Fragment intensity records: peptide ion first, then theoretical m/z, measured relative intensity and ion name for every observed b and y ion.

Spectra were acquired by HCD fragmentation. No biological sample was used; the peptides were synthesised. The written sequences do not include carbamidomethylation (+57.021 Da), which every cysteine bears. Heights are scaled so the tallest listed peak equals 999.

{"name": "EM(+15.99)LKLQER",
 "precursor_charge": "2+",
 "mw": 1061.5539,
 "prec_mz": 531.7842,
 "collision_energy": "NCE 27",
 "mass_to_charge": [175.1190, 277.0853, 304.1616, 337.2032, 390.1693, 393.7452, 432.2201, 467.2629, 518.2643, 545.3042, 631.3484, 673.3992, 759.4069, 786.4832, 888.4495],
 "rel": [240, 397, 139, 82, 148, 169, 426, 368, 28, 999, 50, 543, 27, 600, 61],
 "assignment": ["y1", "b2", "y2", "y5++", "b3", "y6++", "y3", "y7++", "b4", "y4", "b5", "y5", "b6", "y6", "b7"]}

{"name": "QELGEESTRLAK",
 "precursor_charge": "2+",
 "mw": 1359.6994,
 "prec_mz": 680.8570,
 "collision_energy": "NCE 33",
 "mass_to_charge": [147.1128, 218.1499, 258.1085, 371.1925, 467.2536, 487.3351, 495.7644, 552.3064, 588.3828, 607.8042, 675.4148, 804.4574, 933.5000, 990.5214, 1030.4800, 1103.6055, 1232.6481],
 "rel": [203, 80, 567, 184, 30, 38, 186, 291, 39, 312, 398, 490, 213, 999, 32, 838, 124],
 "assignment": ["y1", "y2", "b2", "b3", "y8++", "y4", "y9++", "y10++", "y5", "b11++", "y6", "y7", "y8", "y9", "b9", "y10", "y11"]}

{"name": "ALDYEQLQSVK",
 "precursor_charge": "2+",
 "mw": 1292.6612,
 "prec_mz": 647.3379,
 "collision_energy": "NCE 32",
 "mass_to_charge": [147.1128, 185.1284, 246.1812, 300.1554, 333.2133, 351.7109, 416.2322, 461.2718, 463.2187, 497.7638, 574.3559, 592.2613, 611.8193, 702.4145, 720.3199, 831.4570, 833.4039, 961.4625, 994.5204, 1109.5474, 1222.6313],
 "rel": [254, 999, 103, 923, 522, 2, 4, 356, 37, 33, 358, 36, 5, 359, 33, 464, 18, 4, 369, 780, 12],
 "assignment": ["y1", "b2", "y2", "b3", "y3", "y6++", "y7++", "y4", "b4", "y8++", "y5", "b5", "y10++", "y6", "b6", "y7", "b7", "b8", "y8", "y9", "y10"]}